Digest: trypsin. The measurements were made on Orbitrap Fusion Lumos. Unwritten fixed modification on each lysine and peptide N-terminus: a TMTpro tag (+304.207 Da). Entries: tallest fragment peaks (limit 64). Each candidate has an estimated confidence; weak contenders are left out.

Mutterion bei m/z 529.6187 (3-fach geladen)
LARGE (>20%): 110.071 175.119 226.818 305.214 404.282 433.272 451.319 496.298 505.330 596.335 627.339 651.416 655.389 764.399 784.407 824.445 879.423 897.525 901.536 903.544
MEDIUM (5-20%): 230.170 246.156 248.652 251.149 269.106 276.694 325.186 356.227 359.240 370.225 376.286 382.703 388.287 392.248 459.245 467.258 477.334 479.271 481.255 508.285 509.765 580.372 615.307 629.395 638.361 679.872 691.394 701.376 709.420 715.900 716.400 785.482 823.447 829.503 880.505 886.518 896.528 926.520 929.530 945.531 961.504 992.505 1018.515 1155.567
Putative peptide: SIPHM[Oxidation]LEHFR (90%)
Calculated mass: 1585.8360 Da
Share of listed intensity explained: 18%
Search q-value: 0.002
Peak assignments: 505.330 is b2, 110.071 is imm H, 175.119 is y1, 784.407 is y6-CH4SO, 305.214 is tag ion, 701.376 is y5, 1018.515 is y8-CH4SO, 392.248 is b1, 508.285 is prec-CH4SO^3+, 477.334 is a2, 370.225 is b4^2+, 459.245 is y3